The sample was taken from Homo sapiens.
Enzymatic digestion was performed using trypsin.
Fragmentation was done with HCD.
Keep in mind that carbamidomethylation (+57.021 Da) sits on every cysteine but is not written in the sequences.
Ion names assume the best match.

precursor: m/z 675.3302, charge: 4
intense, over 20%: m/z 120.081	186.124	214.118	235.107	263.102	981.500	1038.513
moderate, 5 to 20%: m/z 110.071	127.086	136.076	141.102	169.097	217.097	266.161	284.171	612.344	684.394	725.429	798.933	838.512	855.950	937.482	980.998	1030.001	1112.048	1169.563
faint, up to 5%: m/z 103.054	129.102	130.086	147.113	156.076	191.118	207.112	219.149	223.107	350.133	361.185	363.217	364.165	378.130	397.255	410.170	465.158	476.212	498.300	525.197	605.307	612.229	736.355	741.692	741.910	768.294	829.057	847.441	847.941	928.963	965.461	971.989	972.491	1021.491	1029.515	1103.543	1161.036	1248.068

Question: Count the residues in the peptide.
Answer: It has 22 residues.

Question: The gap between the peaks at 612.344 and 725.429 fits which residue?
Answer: Subtraction gives 113.085, which matches the residue mass of leucine or isoleucine (L/I) (113.084).

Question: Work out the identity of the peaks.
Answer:
110.07 H immonium
120.08 F immonium
129.10 y1-H2O+
130.09 y1-NH3+
136.08 Y immonium
147.11 y1+
186.12 a2+
214.12 b2+
235.11 int(FD-CO)
263.10 int(FD)
266.16 y2-H2O+
284.17 y2+
350.13 int(FDS)
361.19 b3+
363.22 y6++
378.13 int(DFD)
397.26 y3+
410.17 int(FDF)
465.16 int(DFDS)
476.21 b4+
498.30 y4+
525.20 int(FDFD)
612.34 y5+
684.39 y11++
725.43 y6+
741.69 y18+++
741.91 y12++
798.93 y13++
829.06 y20+++
838.51 y7+
847.44 y14-NH3++
847.94 y14-NH3++ iso1
855.95 y14++
928.96 y15-NH3++
937.48 y15++
971.99 y16-H2O++
972.49 y16-NH3++
981.00 y16++
981.50 y16++ iso1
1029.52 y17-H2O++
1030.00 y17-NH3++
1038.51 y17++
1103.54 y18-NH3++
1112.05 y18++
1161.04 y19-NH3++
1169.56 y19++

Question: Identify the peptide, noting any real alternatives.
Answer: NVFDFDSYNNDMREILINTLHK
How sure: almost certain

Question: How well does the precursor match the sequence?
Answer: By calculation the m/z is 675.3287, which means an error of +2.2 ppm.

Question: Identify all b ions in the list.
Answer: b2, b3 and b4.

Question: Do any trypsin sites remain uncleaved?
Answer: No cut occurred after R13, so the count is 1.